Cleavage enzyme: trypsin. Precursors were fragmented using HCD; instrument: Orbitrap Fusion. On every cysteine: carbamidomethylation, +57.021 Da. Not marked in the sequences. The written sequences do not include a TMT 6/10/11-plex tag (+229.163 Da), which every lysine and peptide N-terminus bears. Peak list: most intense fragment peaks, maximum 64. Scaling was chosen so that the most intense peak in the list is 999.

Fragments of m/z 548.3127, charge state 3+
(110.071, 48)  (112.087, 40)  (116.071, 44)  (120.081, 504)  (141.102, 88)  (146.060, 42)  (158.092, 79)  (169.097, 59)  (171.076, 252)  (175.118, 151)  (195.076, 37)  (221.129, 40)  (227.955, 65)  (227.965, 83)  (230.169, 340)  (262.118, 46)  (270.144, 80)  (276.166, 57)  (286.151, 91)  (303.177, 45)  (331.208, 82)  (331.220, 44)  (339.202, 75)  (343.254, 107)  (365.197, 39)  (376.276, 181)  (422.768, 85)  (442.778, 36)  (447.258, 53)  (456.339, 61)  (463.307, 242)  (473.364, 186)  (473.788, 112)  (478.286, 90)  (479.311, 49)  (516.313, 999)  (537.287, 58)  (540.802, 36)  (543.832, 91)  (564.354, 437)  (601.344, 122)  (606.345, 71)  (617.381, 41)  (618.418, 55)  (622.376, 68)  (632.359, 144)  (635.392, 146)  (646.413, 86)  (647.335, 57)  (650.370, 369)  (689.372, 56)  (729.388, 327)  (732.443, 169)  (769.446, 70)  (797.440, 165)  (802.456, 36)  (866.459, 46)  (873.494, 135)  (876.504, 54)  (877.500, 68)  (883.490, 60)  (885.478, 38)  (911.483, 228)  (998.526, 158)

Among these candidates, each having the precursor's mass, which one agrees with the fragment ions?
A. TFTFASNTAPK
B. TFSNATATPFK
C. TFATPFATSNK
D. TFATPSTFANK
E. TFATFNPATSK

Best fit: E

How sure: very strong, 99%
Peak identities: y_1+ = 376.28, y_2+ = 463.31, y_3+ = 564.35, y_4+ = 635.39, y_5+ = 732.44, b_1+ = 331.22, b_2+ = 478.29, b_4+ = 650.37, b_5+ = 797.44, b_6+ = 911.48, y_4-H2O+ = 617.38, b_4-H2O+ = 632.36, a_4+ = 622.38, a_5+ = 769.45, a_6+ = 883.49, internal PAT = 270.14, immonium F = 120.08, tag ion = 230.17